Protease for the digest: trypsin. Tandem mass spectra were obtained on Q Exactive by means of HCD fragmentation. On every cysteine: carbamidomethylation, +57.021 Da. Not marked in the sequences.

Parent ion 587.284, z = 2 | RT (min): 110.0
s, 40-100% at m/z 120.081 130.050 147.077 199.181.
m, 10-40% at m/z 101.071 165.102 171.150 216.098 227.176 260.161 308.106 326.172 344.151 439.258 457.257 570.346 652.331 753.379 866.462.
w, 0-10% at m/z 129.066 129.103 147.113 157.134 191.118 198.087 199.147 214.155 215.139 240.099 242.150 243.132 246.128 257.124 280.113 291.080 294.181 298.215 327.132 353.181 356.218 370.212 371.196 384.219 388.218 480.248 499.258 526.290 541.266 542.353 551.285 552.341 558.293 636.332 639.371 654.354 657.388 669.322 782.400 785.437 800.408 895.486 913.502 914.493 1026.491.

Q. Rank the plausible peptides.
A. FCLTTAGEFK (confidence 0.99)

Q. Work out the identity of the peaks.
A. [(120.081, "immonium F"), (129.103, "y1-18"), (147.113, "y1"), (280.113, "a2"), (294.181, "y2"), (308.106, "b2"), (480.248, "y4"), (551.285, "y5"), (652.331, "y6"), (753.379, "y7"), (866.462, "y8"), (1026.491, "y9")]

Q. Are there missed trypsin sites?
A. No site was missed.

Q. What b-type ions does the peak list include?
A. b2.

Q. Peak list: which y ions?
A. y1, y2, y4, y5, y6, y7, y8 and y9.

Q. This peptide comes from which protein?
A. Bromodomain PHD finger transcription factor (BPTF, A0A8V1AHH6, Gallus gallus), residues 729 to 738.